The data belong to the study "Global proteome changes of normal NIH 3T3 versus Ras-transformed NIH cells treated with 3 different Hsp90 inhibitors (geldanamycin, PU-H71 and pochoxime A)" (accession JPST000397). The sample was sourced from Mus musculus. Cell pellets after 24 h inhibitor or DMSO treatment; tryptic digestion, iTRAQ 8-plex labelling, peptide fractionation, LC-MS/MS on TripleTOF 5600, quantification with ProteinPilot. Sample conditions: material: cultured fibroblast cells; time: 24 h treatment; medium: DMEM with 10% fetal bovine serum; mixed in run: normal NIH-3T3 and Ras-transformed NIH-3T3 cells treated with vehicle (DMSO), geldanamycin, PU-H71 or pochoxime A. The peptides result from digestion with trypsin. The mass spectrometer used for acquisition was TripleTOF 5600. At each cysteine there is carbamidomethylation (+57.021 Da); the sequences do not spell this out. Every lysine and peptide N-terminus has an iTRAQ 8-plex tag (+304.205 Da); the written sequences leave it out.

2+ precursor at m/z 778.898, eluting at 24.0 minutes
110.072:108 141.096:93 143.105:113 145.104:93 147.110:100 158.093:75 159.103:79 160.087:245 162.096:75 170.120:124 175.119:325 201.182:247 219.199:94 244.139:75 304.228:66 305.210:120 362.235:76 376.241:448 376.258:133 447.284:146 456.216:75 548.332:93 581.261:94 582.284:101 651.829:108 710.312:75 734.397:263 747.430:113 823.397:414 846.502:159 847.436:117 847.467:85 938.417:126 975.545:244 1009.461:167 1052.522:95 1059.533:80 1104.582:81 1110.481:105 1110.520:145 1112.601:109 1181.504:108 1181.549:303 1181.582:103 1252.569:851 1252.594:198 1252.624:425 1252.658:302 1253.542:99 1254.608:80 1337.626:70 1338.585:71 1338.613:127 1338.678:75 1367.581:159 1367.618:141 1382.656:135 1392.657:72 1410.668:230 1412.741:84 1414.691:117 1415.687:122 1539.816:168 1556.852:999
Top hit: AATADLEQYDR (0.99)
Mods: only the fixed ones
Elemental formula: C59[13C]7H105N18[15N]O24
Monoisotopic mass: 1555.7785 Da
Intensity explained: 25%
Protein's organism: Mus musculus
Observed mass: 1555.781 Da
Order taken from the database: Y9-D10
Ions assigned:
y1-NH3 158.09
y1 175.12
cleaved tag 305.21
b2 447.28
b3 548.33
y4 581.26
y5 710.31
b5 734.40
y6 823.40
b6 847.47
y7 938.42
y8 1009.46
b8 1104.58
y9 1110.52
y10 1181.55
b10 1382.66